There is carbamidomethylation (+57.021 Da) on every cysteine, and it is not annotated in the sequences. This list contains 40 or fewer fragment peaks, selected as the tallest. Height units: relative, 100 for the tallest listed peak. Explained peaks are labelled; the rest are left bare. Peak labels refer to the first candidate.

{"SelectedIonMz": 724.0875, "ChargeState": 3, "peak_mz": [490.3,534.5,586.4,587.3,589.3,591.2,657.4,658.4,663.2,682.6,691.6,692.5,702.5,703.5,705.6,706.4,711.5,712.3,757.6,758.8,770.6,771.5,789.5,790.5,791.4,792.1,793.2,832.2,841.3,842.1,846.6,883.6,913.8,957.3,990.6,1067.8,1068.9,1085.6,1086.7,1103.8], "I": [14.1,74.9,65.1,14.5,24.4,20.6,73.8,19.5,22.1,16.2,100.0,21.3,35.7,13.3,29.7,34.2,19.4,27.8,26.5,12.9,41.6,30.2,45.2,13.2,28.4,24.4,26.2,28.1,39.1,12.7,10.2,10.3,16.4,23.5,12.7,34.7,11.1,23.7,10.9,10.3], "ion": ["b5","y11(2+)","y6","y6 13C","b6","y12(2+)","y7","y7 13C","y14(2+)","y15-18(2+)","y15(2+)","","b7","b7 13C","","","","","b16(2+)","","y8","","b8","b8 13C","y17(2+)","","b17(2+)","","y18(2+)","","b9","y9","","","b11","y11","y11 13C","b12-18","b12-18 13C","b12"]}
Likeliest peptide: GAFTLVLSGGSLPSLLAPLAASK, confident, 99%
Explained intensity: 75%
Bond coverage: 11 of 22
Source protein: 6-phosphogluconolactonase (CHLRE_01g034400v5, A0A2K3E6Y0)
Position in protein: 142-164
Precursor neutral mass: 2169.241 Da
Order taken from the database: G1-L5, G10-S11, P13-S14, P18-K23

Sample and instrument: The sample was prepared from Chlamydomonas reinhardtii. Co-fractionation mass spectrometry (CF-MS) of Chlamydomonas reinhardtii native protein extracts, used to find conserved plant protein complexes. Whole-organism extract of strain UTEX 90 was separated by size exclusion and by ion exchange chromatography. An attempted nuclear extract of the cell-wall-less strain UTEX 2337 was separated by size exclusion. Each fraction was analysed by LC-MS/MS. Sample conditions: run type: fraction series; strain: UTEX 2337 (cell wall-less); material: whole cells; extract: nuclear extract (CelLytic PN kit); method: size exclusion fractionation (BioSep-SEC-s4000), Orbitrap Fusion; fraction: 27. Digestion protease: trypsin. Fragment masses are of low resolution, good to about 0.5 m/z.